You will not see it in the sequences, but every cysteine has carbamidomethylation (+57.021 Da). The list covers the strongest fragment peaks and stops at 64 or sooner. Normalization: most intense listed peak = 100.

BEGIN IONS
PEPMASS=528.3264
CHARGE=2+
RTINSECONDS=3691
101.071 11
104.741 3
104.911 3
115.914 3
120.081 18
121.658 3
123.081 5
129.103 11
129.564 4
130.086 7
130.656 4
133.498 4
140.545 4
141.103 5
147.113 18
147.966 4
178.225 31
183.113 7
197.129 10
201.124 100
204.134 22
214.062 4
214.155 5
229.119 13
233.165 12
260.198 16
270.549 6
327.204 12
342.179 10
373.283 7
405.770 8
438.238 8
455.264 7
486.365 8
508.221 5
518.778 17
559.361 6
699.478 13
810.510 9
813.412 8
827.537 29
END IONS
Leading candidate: DIQNVIILK - confident
Calculated monoisotopic mass: 1054.6386 Da
Mass error: -0.4 ppm
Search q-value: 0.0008
Protein's organism: Plasmodium berghei
Order not fixed by the main ion series: D1-I2, N4-V5
Ion assignments: y1 (147.113); y2 (260.198); y3 (373.283); y4 (486.365); y6 (699.478); y7 (827.537); b2 (229.119); y1-18 (129.103); y1-17 (130.086); y7-17 (810.510); a2 (201.124); int(NVI) (327.204); int(QNV) (342.179); int(IQNV) (455.264); Q immonium (101.071)

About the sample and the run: The sample originates from Plasmodium berghei ANKA. Proteins separated by SDS-PAGE, 180-220 kDa band excised, in-gel trypsin digestion, TiO2 then Fe-NTA phosphopeptide enrichment; nanoLC C18 90 min gradient, Orbitrap Fusion Lumos DDA with HCD. The sample: strain: ANKA. Digestion enzyme: trypsin. Mass spectrometer used: Orbitrap Fusion Lumos.